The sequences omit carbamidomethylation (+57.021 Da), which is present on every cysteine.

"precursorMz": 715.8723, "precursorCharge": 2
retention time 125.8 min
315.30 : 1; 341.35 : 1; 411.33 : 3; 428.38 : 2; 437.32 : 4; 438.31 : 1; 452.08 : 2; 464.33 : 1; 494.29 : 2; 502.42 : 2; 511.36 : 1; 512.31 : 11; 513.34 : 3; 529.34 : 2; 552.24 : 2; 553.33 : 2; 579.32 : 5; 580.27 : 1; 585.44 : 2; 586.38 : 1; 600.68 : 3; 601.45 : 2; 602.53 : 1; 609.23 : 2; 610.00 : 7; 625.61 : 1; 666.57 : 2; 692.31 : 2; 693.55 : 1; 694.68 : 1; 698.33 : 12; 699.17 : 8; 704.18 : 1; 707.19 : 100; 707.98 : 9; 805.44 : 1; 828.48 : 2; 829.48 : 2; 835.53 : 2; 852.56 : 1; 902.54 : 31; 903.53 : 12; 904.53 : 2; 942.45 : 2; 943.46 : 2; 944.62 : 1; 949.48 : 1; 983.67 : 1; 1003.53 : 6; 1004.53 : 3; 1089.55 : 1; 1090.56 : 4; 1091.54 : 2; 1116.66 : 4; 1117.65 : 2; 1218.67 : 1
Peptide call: QWLTPLLN(+0.98)GEMK (prob. 0.95)
Molecular formula: C65H103N15O19S; Monoisotopic mass: 1429.7275 Da; Precursor neutral mass: 1429.730 Da
Assigned peaks: 411.33 [b3-NH3] | 502.42 [y9 2+] | 512.31 [b4-NH3] | 513.34 [b4-NH3 M+1] | 529.34 [b4] | 579.32 [y5] | 580.27 [y5 M+1] | 692.31 [y6] | 707.19 [prec-H2O 2+] | 852.56 [b7] | 902.54 [y8] | 903.53 [y8 M+1] | 1003.53 [y9] | 1004.53 [y9 M+1] | 1116.66 [y10] | 1117.65 [y10 M+1]

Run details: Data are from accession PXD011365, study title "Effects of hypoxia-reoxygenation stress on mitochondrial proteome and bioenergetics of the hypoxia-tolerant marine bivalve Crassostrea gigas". organism=Magallana gigas. Sample details: material: gill mitochondria; extract: phosphoprotein-enriched mitochondrial proteins. The digest was prepared with trypsin. Method used for fragmentation: CID. Fragment m/z values are accurate only to about 0.5.